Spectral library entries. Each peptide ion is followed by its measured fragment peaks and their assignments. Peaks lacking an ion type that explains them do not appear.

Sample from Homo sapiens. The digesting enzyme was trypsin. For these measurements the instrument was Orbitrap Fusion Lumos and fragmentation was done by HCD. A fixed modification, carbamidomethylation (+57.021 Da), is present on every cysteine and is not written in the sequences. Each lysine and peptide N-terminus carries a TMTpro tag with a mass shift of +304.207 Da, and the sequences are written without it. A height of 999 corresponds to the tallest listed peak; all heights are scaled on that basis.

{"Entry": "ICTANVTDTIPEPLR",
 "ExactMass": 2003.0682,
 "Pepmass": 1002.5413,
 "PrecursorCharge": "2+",
 "peakList": [[175.119, 332, "y1"], [305.214, 382, "intact tag"], [368.229, 280, "y3-NH3"], [385.255, 691, "y3"], [390.303, 409, "a1"], [418.299, 998, "b1"], [550.334, 61, "a2"], [578.330, 237, "b2"], [594.325, 171, "y5-NH3"], [611.351, 557, "y5"], [651.385, 43, "a3"], [679.378, 192, "b3"], [724.436, 135, "y6"], [750.414, 202, "b4"], [825.483, 999, "y7"], [836.465, 60, "a5"], [864.458, 189, "b5"], [923.485, 55, "y8-NH3"], [940.509, 126, "y8"], [963.524, 281, "b6"], [994.036, 218, "precursor-NH3^2"], [994.532, 369, "precursor-NH3^2 13C"], [1041.557, 235, "y9"], [1064.572, 71, "b7"], [1140.624, 101, "y10"], [1162.576, 57, "b8-NH3"], [1179.600, 353, "b8"], [1180.602, 418, "b8 13C"], [1236.648, 56, "y11-H2O"], [1237.643, 58, "y11-NH3"], [1254.671, 100, "y11"], [1262.635, 83, "b9-H2O"], [1280.648, 187, "b9"], [1281.654, 192, "b9 13C"], [1325.706, 197, "y12"], [1326.709, 316, "y12 13C"], [1375.719, 60, "b10-H2O"], [1393.731, 121, "b10"], [1426.751, 114, "y13"], [1586.783, 390, "y14"]]}
Est. probability: 99%

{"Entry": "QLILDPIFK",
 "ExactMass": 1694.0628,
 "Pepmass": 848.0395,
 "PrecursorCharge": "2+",
 "peakList": [[305.214, 59, "intact tag"], [326.171, 10, "internal LDP"], [405.278, 44, "a1"], [433.273, 270, "b1"], [451.320, 184, "y1"], [518.363, 47, "a2"], [546.357, 301, "b2"], [598.389, 229, "y2"], [631.447, 48, "a3"], [659.442, 305, "b3"], [711.472, 25, "y3"], [744.530, 13, "a4"], [772.526, 173, "b4"], [790.517, 13, "y4-H2O"], [808.526, 999, "y4"], [839.034, 19, "precursor-H2O^2"], [839.525, 11, "precursor-NH3^2"], [870.525, 15, "b5-NH3"], [887.553, 764, "b5"], [905.543, 13, "y5-H2O"], [923.553, 146, "y5"], [984.606, 24, "b6"], [1036.637, 142, "y6"], [1069.694, 19, "a7"], [1097.689, 75, "b7"], [1149.720, 59, "y7"], [1216.764, 17, "a8"], [1244.760, 42, "b8"], [1262.803, 55, "y8"]]}
Est. probability: 99%

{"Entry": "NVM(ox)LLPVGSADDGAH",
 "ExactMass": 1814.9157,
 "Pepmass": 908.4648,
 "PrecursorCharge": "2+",
 "peakList": [[110.071, 302, "immonium H"], [156.077, 999, "y1"], [227.114, 113, "y2"], [284.135, 270, "y3"], [305.214, 75, "intact tag"], [341.182, 56, "internal PVGS"], [399.163, 191, "y4"], [419.259, 220, "b1"], [490.333, 163, "a2"], [514.190, 105, "y5"], [518.327, 194, "b2"], [527.248, 46, "internal PVGSAD"], [585.227, 92, "y6"], [601.365, 189, "b3-CH4SO"], [665.364, 164, "b3"], [672.260, 45, "y7"], [711.273, 33, "y8-H2O"], [714.449, 272, "b4-CH4SO"], [729.282, 215, "y8"], [750.454, 68, "a4"], [778.448, 338, "b4"], [827.534, 747, "b5-CH4SO"], [863.536, 92, "a5"], [876.468, 569, "precursor-CH4SO^2"], [891.532, 713, "b5"], [899.461, 42, "precursor-H2O^2"], [924.581, 39, "b6-CH4SO"], [925.404, 709, "y10"], [1023.656, 109, "b7-CH4SO"], [1038.486, 113, "y11"], [1087.656, 39, "b7"], [1144.675, 45, "b8"], [1234.602, 62, "y13-CH4SO"], [1353.773, 47, "b11-CH4SO"], [1468.803, 72, "b12-CH4SO"], [1525.825, 37, "b13-CH4SO"], [1532.796, 38, "b12"]]}
Est. probability: 99%

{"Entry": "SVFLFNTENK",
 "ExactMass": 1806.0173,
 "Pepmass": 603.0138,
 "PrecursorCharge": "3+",
 "peakList": [[120.081, 820, "immonium F"], [198.087, 69, "internal NT-H2O"], [203.103, 44, "internal TE-CO"], [213.087, 29, "internal TE-H2O"], [216.098, 84, "internal NT"], [231.098, 39, "internal TE"], [262.119, 117, "internal FN"], [305.215, 162, "intact tag"], [345.156, 41, "internal FNT-H2O"], [363.166, 22, "internal FNT"], [389.224, 23, "y4-H2O^2"], [392.248, 117, "b1"], [446.741, 22, "y5-NH3^2"], [451.321, 416, "y1"], [463.320, 52, "a2"], [473.306, 47, "b2-H2O"], [491.316, 370, "b2"], [548.339, 59, "y2-NH3"], [565.364, 633, "y2"], [610.389, 99, "a3"], [638.384, 999, "b3"], [676.395, 68, "y3-H2O"], [677.379, 47, "y3-NH3"], [694.407, 305, "y3"], [723.474, 81, "a4"], [751.468, 801, "b4"], [778.428, 63, "y4-NH3"], [795.454, 76, "y4"], [870.545, 45, "a5"], [891.486, 49, "y5-H2O"], [892.473, 89, "y5-NH3"], [898.536, 202, "b5"], [909.500, 33, "y5"], [1012.580, 67, "b6"]]}
Est. probability: 99%